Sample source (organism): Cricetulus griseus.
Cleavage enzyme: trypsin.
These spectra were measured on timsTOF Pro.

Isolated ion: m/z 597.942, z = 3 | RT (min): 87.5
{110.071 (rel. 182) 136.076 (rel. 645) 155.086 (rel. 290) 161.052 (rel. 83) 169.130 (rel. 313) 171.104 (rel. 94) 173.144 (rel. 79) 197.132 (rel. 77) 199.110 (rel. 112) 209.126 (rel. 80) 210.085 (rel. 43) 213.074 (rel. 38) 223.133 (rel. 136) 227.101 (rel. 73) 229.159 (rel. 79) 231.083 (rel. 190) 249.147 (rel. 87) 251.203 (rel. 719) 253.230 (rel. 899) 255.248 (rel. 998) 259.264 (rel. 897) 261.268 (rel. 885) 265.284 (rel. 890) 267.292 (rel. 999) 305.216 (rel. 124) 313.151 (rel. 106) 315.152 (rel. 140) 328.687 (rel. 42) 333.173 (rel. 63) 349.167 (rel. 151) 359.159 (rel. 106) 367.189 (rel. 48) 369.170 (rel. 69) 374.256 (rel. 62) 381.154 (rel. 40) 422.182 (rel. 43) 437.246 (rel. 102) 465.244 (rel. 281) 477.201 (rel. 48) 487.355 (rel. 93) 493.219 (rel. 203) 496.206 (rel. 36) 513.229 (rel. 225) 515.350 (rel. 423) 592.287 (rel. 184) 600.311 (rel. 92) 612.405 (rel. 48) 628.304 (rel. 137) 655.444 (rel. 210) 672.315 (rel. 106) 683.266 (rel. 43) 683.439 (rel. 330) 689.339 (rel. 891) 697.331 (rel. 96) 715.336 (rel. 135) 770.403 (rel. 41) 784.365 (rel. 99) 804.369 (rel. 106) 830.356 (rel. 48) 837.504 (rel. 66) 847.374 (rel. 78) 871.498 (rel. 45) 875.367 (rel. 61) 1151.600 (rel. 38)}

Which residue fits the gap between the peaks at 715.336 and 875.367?
The separation is 160.031, consistent with cysteine (C) with carbamidomethylation at residue mass 160.031.

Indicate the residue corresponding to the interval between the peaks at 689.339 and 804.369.
gap=115.030; residue=aspartate (D); residue mass=115.027

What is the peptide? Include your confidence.
[TMTpro]-C[Carbamidomethyl]YSC[Carbamidomethyl]LDPVASC[Carbamidomethyl]R
Confidence: very high
Close rivals: n/a

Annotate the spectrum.
* 136.076 = Y immonium
* 305.216 = cleaved tag
* 422.182 = y3
* 437.246 = a1
* 465.244 = b1
* 493.219 = y4
* 592.287 = y5
* 600.311 = a2
* 628.304 = b2
* 672.315 = y6-NH3
* 689.339 = y6
* 697.331 = b3-H2O
* 715.336 = b3
* 804.369 = y7
* 847.374 = a4
* 875.367 = b4

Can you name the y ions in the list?
y3, y4, y5, y6 and y7.

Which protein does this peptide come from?
MAC-inhibitory protein (Cd59, A0A9J7H2U5), residues 26 to 37.